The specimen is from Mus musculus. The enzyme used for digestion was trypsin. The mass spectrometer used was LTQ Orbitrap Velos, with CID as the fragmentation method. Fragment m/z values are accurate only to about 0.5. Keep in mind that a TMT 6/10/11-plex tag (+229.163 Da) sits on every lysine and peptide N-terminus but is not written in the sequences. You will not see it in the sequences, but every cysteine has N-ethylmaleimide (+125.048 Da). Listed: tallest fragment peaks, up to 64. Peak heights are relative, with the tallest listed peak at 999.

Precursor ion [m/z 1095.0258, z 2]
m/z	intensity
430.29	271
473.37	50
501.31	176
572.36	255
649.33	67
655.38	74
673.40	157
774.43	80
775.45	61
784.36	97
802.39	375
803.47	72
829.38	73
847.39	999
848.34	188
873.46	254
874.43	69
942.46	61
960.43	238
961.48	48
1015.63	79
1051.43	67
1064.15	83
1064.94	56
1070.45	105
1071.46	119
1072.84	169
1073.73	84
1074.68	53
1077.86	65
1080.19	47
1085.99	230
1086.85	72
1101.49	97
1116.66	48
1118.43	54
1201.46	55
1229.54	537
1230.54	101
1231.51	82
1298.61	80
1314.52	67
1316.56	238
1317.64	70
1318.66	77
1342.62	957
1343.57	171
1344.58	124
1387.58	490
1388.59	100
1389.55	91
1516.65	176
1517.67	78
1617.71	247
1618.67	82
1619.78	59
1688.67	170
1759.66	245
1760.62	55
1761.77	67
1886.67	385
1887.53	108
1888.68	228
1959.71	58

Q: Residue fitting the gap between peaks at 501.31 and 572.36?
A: A difference of 71.05 is observed; it matches alanine (A), residue mass 71.04.

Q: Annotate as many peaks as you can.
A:
b2: 430.29
a3: 473.37
b3: 501.31
b4: 572.36
y7: 649.33
b5-18: 655.38
b5: 673.40
a6: 774.43
b6-18: 784.36
b6: 802.39
b6 13C: 803.47
y9-18: 829.38
y9: 847.39
y9 13C: 848.34
b7: 873.46
b7 13C: 874.43
y10-18: 942.46
y10: 960.43
y10 13C: 961.48
y11-18: 1070.45
y11-17: 1071.46
precursor-18(2+): 1085.99
b8: 1101.49
a9: 1201.46
b9: 1229.54
b9 13C: 1230.54
y12-18: 1298.61
y12: 1316.56
y12 13C: 1317.64
b10: 1342.62
b10 13C: 1343.57
y13: 1387.58
y13 13C: 1388.59
y14: 1516.65
y14 13C: 1517.67
y15: 1617.71
y15 13C: 1618.67
y16: 1688.67
y17: 1759.66
y17 13C: 1760.62
b16: 1886.67
b16 13C: 1887.53
y18: 1888.68

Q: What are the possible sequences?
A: AEAATEACQLPTSSGDAGR - almost certain, 99%

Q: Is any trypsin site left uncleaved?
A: It has none.

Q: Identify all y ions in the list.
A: y7, y9, y10, y12, y13, y14, y15, y16, y17 and y18.

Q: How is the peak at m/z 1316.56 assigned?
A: The m/z 1316.56 peak is y12, meaning the last 12 residues (CQLPTSSGDAGR), charge 1+.